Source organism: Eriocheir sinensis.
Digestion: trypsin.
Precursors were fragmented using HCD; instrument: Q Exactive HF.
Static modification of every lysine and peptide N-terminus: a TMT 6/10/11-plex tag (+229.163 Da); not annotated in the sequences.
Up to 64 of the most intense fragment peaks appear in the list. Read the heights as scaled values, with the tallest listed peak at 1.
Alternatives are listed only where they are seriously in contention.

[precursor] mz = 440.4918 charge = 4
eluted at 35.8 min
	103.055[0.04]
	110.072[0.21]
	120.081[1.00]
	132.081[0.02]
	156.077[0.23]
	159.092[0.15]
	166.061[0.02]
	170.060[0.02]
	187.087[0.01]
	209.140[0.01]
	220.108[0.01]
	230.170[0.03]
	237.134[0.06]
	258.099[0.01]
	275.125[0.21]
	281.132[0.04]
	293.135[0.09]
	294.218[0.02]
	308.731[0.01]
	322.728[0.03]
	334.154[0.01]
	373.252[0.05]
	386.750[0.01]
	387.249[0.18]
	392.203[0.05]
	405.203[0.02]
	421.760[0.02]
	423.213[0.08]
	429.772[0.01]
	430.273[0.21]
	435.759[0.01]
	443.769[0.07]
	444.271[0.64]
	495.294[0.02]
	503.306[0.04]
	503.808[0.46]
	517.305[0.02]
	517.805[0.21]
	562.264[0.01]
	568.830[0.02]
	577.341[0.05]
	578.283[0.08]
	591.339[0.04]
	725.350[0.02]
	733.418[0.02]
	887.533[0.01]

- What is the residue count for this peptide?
  The peptide is 10 residues long.

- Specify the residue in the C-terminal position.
  The residue is histidine (H).

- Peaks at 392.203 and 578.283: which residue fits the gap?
  For a gap of 186.080, the match is tryptophan (W), with residue mass 186.079.

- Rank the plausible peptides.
  KGENFFWVHH - confident

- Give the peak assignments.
  110.07: immonium H, 120.08: immonium F, 156.08: y1, 159.09: immonium W, 209.14: int. VH-CO, 230.17: intact tag, 237.13: int. VH, 275.13: y2-H2O, 293.14: y2, 294.22: b1^2, 322.73: b2^2, 334.15: int. FW, 387.25: b3^2, 392.20: y3, 423.21: int. WVH, 435.76: b4-NH3^2, 444.27: b4^2, 517.81: b5^2, 578.28: y4, 591.34: b6^2, 725.35: y5, 887.53: b4

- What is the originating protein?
  Hemocyanin subunit 6 (K4EJG5), residues 251 to 260.

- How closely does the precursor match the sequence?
  Expected m/z 440.4925; deviation -1.5 ppm.

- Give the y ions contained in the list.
  y1, y2, y3, y4 and y5.